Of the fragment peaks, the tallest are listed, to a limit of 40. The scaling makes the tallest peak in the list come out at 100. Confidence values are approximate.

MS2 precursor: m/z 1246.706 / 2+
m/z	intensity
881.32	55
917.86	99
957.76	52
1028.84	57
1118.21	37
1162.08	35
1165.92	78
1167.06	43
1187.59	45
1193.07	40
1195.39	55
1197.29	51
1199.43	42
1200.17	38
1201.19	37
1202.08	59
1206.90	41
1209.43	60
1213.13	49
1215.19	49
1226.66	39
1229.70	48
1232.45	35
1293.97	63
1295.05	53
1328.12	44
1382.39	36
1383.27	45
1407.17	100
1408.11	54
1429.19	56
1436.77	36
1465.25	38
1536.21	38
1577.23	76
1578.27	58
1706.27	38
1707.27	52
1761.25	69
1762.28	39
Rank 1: GLFIIDKEGIIQHATVNNLAIGR
Confidence: 90%
Modifications: none
Monoisotopic mass: 2491.3911 Da
Share of listed intensity explained: 44%
Bonds covered: 9 of 22
Stretches of unproven order: G1-L2, F3-D6, G9-I10, T15-R23
Peak annotations:
957.76,y9+
1028.84,y10+
1165.92,y11+
1293.97,y12+
1407.17,y13+
1577.23,y15+
1706.27,y16+
917.86,y17++
1162.08,y21++
1328.12,b12+
1536.21,b14+
1167.06,y11+ iso1
1295.05,y12+ iso1
1408.11,y13+ iso1
1578.27,y15+ iso1

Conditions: The sample under study is from Selaginella moellendorffii. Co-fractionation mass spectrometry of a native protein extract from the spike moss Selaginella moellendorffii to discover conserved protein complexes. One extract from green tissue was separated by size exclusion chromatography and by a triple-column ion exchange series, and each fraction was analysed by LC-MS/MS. Sample details: run type: fraction series; material: green tissue; extract: native protein extract, size exclusion chromatography; fraction: SEC fraction 26. Enzymatic digestion was performed using trypsin. Instrument of acquisition: Orbitrap Fusion Lumos. Expect fragment mass errors of up to 0.5 m/z.